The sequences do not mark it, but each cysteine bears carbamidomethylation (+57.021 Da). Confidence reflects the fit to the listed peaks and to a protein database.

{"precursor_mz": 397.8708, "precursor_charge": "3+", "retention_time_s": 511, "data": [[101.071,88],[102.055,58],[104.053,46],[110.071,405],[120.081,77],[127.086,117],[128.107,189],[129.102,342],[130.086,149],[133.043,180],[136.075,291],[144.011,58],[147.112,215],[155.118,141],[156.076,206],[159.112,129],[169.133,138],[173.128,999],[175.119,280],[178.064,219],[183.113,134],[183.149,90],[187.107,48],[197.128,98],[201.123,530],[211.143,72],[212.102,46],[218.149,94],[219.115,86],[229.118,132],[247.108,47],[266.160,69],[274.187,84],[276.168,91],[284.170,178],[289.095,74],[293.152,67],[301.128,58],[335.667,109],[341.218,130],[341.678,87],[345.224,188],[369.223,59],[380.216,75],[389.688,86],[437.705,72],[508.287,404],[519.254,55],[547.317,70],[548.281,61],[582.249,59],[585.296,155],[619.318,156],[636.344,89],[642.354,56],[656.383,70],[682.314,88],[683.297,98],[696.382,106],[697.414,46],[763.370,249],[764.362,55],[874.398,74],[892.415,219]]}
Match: VTVESQTYHK (confident)
PTMs: none | Theoretical neutral mass: 1190.5932 Da | Mass error: -2.2 ppm | Backbone bonds with an ion: 6 of 9 | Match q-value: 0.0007 | Measured neutral mass: 1190.591 Da
Marked peaks:
173.128 → a(2)
201.123 → b(2)
110.071 → imm. H
129.102 → y(1)-18
136.075 → imm. Y
763.370 → y(6)
892.415 → y(7)
147.112 → y(1)
284.170 → y(2)
130.086 → y(1)-17
183.113 → b(2)-18
101.071 → imm. Q
874.398 → y(7)-18
437.705 → y(7)-18^2+
266.160 → y(2)-18
548.281 → y(4)
102.055 → imm. E

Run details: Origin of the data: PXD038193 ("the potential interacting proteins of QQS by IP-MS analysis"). Organism of origin: Arabidopsis thaliana. Experimental condition: material: anthers; time: flower stage 12-15; genotype: QQS overexpression (35S:QQS-GFP); extract: anti-GFP immunoprecipitation. Enzyme used for proteolysis: trypsin. Spectra were acquired by HCD fragmentation; the instrument was LTQ.